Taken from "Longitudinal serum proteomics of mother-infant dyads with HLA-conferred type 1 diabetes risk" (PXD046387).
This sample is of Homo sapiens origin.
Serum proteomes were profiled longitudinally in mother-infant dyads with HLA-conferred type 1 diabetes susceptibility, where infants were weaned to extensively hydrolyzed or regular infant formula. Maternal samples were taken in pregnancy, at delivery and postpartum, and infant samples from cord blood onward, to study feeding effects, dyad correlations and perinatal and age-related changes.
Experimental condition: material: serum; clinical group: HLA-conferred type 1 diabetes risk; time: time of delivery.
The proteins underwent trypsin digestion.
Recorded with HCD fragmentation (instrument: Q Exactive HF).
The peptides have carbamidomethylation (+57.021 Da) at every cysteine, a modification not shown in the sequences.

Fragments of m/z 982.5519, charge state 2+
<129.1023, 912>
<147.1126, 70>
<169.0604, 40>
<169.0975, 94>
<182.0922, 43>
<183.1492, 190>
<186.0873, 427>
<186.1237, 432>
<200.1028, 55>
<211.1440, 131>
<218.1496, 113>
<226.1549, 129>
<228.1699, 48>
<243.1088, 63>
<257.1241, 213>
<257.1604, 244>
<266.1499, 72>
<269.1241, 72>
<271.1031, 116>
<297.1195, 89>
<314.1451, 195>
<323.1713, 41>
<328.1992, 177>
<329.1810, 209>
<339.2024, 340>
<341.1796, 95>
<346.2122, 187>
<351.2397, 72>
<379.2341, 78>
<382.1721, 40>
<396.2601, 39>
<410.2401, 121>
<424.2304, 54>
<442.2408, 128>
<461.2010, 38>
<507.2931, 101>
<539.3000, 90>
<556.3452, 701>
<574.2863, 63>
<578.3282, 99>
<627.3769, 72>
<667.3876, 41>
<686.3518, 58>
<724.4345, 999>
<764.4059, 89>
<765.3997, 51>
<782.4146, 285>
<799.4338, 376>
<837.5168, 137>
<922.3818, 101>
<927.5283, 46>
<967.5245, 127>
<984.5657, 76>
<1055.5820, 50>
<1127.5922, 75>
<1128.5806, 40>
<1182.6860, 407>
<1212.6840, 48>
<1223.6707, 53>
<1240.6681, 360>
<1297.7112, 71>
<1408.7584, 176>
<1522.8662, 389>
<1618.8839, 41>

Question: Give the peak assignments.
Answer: 129.1023 -> y1-H2O, 147.1126 -> y1, 169.0604 -> b2-NH3, 169.0975 -> int. PA, 183.1492 -> int. IP-CO, 186.0873 -> b2, 186.1237 -> int. GK, 200.1028 -> int. QA, 211.1440 -> int. IP, 218.1496 -> y2, 226.1549 -> int. KP, 243.1088 -> int. NAG, 257.1241 -> b3, 257.1604 -> int. AGK, 266.1499 -> int. PAP, 297.1195 -> b4-NH3, 314.1451 -> b4, 328.1992 -> y3-H2O, 329.1810 -> y3-NH3, 339.2024 -> int. PIQ, 341.1796 -> int. PKD, 346.2122 -> y3, 379.2341 -> int. IPAP, 410.2401 -> int. APIQ, 424.2304 -> b5-H2O, 442.2408 -> b5, 461.2010 -> int. DPTF, 507.2931 -> int. PAPIQ, 556.3452 -> y5, 578.3282 -> int. PAPIQA, 627.3769 -> y6, 667.3876 -> b7, 686.3518 -> int. PKDPTF, 724.4345 -> y7, 764.4059 -> b8-H2O, 782.4146 -> b8, 837.5168 -> y8, 1127.5922 -> b11, 1182.6860 -> y11, 1240.6681 -> b12, 1297.7112 -> y12, 1408.7584 -> b14, 1522.8662 -> y14, 1618.8839 -> b16

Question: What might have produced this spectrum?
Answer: ANAGKPKDPTFIPAPIQAK - near certain

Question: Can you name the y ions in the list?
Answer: y1, y2, y3, y5, y6, y7, y8, y11, y12 and y14.

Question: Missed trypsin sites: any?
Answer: The sequence shows 1: after K7.